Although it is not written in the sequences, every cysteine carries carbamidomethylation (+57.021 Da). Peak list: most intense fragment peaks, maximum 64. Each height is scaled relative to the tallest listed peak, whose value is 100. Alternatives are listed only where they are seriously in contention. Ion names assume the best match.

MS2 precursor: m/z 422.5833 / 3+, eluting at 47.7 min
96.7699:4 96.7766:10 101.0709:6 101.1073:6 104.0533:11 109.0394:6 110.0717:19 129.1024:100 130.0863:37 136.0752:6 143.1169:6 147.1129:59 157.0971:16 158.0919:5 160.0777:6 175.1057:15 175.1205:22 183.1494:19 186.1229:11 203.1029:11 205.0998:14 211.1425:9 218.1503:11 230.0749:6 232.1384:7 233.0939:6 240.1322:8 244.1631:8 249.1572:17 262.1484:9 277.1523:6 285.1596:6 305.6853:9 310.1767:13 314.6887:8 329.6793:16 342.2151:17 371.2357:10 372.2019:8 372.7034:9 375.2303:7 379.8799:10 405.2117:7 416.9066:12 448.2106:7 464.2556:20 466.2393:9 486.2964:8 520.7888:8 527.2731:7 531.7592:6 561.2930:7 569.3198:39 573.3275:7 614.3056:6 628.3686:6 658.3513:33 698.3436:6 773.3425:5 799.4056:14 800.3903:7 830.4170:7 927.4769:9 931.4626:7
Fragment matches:
- 101.1073: a1
- 110.0717: imm H
- 158.0919: y1-NH3
- 175.1205: y1
- 262.1484: y2
- 285.1596: y5²⁺
- 375.2303: y3
- 379.8799: y10³⁺
- 416.9066: prec-NH3³⁺
- 464.2556: y8²⁺
- 520.7888: y9²⁺
- 569.3198: y5
- 799.4056: y7
Ranking:
* KPLKTEGHLSR	99%
PTMs: none; Chemical formula: C55H96N18O16; Mass error: +2.3 ppm; Cleavages seen: 8 of 10

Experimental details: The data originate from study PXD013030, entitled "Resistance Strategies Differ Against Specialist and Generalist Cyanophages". Conditions of this sample: organism: Synechococcus; treatment: cyanophage infection. Proteins were proteolysed with trypsin. MS instrument: Q Exactive | fragmentation: HCD.